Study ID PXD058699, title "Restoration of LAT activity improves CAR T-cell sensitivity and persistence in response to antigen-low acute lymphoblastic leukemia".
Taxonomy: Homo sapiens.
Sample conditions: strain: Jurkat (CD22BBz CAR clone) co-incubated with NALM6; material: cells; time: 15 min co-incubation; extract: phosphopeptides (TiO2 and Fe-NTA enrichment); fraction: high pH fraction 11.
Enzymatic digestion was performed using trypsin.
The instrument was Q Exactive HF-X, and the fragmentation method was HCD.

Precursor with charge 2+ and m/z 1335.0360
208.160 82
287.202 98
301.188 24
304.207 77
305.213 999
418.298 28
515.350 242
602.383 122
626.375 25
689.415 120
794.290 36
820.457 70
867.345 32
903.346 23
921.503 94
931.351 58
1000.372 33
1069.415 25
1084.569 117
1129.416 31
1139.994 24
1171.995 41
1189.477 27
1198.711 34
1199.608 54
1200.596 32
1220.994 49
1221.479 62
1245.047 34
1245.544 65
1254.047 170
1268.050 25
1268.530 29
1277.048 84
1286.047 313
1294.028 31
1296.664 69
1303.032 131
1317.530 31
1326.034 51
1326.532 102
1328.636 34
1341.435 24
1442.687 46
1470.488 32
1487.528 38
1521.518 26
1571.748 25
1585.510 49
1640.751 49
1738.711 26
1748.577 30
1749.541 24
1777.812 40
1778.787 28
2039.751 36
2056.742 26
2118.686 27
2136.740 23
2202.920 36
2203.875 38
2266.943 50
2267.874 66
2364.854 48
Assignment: LDSSEM[+15.9949]DHS[+79.9663]ENEDYTMSSPLPGK[+4.0251] (high)
Chemical formula: C105H158[2H]4N27O48PS2 | Monoisotopic mass: 2668.0496 Da | Precursor error: +3.0 ppm | Matched intensity: 72% | Cleavages seen: 16 of 22 | Protein match: Sister chromatid cohesion protein PDS5 homolog B (PDS5B, Q9NTI5) | Protein's organism: Homo sapiens | Measured neutral mass: 2668.057 Da
Peak labels:
ion	m/z
y2	208.160
y3-H2O	287.202
y3	305.213
y4	418.298
y5	515.350
y6	602.383
y7	689.415
b7	794.290
y8	820.457
y9	921.503
b8	931.351
b9-H3PO4	1000.372
y18++	1069.415
y10	1084.569
b10-H3PO4	1129.416
y21-H3PO4++	1171.995
y11	1199.608
y21++	1220.994
prec-H3PO4++	1286.047
prec-CH4SO++	1303.032
prec-H2O++	1326.034
prec-NH3++	1326.532
y12	1328.636
b11	1341.435
y13	1442.687
b12	1470.488
b13-H3PO4	1487.528
b13	1585.510
y15-H3PO4	1640.751
y15	1738.711
b14	1748.577
y16-H3PO4	1777.812
b18-H3PO4	2056.742
b20	2364.854